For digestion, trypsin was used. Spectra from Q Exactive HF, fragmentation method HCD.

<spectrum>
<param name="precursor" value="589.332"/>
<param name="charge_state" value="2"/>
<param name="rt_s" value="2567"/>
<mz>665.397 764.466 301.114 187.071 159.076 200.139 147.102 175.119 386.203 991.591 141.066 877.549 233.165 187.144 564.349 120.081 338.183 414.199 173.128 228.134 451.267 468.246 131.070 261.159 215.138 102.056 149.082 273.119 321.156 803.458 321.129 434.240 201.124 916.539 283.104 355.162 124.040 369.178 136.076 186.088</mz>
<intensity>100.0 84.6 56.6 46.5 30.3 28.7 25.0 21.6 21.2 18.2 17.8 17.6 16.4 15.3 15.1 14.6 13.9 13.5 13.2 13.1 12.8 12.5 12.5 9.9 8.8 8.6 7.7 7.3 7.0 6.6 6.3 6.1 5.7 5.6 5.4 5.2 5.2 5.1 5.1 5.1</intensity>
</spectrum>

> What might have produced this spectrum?
1. GENLVTIIYR (confident, 99%)

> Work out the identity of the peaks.
immonium E at 102.056, immonium Y at 136.076, a2 at 159.076, internal VT-CO at 173.128, y1 at 175.119, b2 at 187.071, internal TI-CO at 187.144, internal NL-CO at 200.139, internal VT at 201.124, internal TI at 215.138, internal NL at 228.134, a3 at 273.119, b3-H2O at 283.104, b3 at 301.114, y2-NH3 at 321.156, y2 at 338.183, a4 at 386.203, b4 at 414.199, y3-NH3 at 434.240, y3 at 451.267, y4 at 564.349, y5 at 665.397, y6 at 764.466, y7 at 877.549, y8 at 991.591

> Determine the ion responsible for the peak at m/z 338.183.
The peak at m/z 338.183 belongs to y2, i.e. the last 2 residues (YR), charge 1+.

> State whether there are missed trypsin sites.
None.

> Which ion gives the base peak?
The identity of the m/z 665.397 peak is y5: the last 5 residues (TIIYR), charge 1+.